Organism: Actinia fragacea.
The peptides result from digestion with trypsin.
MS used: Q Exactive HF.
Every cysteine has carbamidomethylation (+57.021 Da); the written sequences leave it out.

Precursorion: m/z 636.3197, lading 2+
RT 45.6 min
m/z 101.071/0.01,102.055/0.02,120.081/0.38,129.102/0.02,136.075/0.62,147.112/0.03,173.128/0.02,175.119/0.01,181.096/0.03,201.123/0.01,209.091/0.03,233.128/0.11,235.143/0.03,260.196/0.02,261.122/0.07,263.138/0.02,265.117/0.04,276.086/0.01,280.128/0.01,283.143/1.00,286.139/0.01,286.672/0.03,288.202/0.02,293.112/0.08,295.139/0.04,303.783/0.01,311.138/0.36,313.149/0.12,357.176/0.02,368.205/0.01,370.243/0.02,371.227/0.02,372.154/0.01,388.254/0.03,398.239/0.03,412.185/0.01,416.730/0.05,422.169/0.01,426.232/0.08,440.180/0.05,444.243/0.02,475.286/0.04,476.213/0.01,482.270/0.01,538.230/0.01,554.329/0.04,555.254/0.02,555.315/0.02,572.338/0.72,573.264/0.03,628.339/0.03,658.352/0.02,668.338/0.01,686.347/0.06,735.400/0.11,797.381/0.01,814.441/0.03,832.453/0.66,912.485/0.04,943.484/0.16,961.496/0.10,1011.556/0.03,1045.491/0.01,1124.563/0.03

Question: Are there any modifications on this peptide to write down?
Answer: No, none.

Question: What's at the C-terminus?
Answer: Lysine, written K.

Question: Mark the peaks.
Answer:
147.112: y(1)+ +K
260.196: y(2)+ +L
388.254: y(3)+ +Q
475.286: y(4)+ +S
572.338: y(5)+ +P
286.672: y(5)++
735.400: y(6)+ +Y
368.205: y(6)++
832.453: y(7)+ +P
416.730: y(7)++
961.496: y(8)+ +E
1124.563: y(9)+ +Y
311.138: b(2)+ +FY
440.180: b(3)+ +E
129.102: y(1)-H2O+
370.243: y(3)-H2O+
371.227: y(3)-NH3+
554.329: y(5)-H2O+
555.315: y(5)-NH3+
814.441: y(7)-H2O+
943.484: y(8)-H2O+
422.169: b(3)-H2O+
283.143: a(2)+
412.185: a(3)+
233.128: internal PY-CO
261.122: internal PY
265.117: internal YE-CO
293.112: internal YE
295.139: internal PSQ-H2O
313.149: internal PSQ
426.232: internal PSQL
476.213: internal YPSQ
573.264: internal PYPSQ
686.347: internal PYPSQL
101.071: Q immonium
102.055: E immonium
120.081: F immonium
136.075: Y immonium

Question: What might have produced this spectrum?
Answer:
1) FYEPYPSQLK (high, 99%)

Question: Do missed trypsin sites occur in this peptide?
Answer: Count: 0.

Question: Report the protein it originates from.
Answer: Band 4.1-like protein 1 (LOC116288924, A0A6P8HGD4, Actinia tenebrosa), residues 106 to 115.